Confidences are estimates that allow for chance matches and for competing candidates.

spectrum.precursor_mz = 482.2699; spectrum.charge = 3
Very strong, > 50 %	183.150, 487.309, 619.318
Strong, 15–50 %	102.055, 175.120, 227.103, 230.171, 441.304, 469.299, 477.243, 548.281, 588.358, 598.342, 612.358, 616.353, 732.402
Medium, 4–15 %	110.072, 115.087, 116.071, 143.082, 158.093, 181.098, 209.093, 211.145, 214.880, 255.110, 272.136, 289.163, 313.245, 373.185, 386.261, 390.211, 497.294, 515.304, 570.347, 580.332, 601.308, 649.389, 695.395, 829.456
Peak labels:
175.120: y1+ +R
289.163: y2+ +N
390.211: y3+ +T
477.243: y4+ +S
548.281: y5+ +A
619.318: y6+ +A
732.402: y7+ +I
829.456: y8+ +P
487.309: b2+ +EK[TMT6plex]
616.353: b3+ +E
158.093: y1-NH3+
272.136: y2-NH3+
373.185: y3-NH3+
601.308: y6-H2O+
469.299: b2-H2O+
598.342: b3-H2O+
695.395: b4-H2O+
102.055: a1+
588.358: a3+
115.087: internal-AA-CO
143.082: internal-AA
183.150: internal-PI-CO
209.093: internal-EP-H2O
211.145: internal-PI
227.103: internal-EP
230.171: tag ion
Matches:
* EK[TMT6plex]EPIAASTNR [99%]
Modified residues: a TMT 6/10/11-plex tag on K2
Mass error: -0.4 ppm
Share of listed intensity explained: 82%
Backbone bonds with an ion: 9 of 10
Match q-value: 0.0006
Protein: Spectrin alpha chain, non-erythrocytic 1 (SPTAN1, Q13813)
Species: Homo sapiens
Residues the ladder does not order: E1-K2

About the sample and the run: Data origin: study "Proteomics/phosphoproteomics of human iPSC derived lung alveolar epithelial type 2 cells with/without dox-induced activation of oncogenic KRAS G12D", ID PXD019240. The sample analysed here came from Homo sapiens. Sample details: strain: iPSC line with NKX2-1 GFP and SFTPC tdTomato reporters; material: iPSC-derived alveolar epithelial type 2 cells; genotype: doxycycline-inducible KRAS G12D in AAVS1; extract: whole proteome; tmt mix: doxycycline vs vehicle. Protein digestion was performed with trypsin. Recorded on Q Exactive HF-X. Charge deconvolution was applied to those fragments whose charge was readable.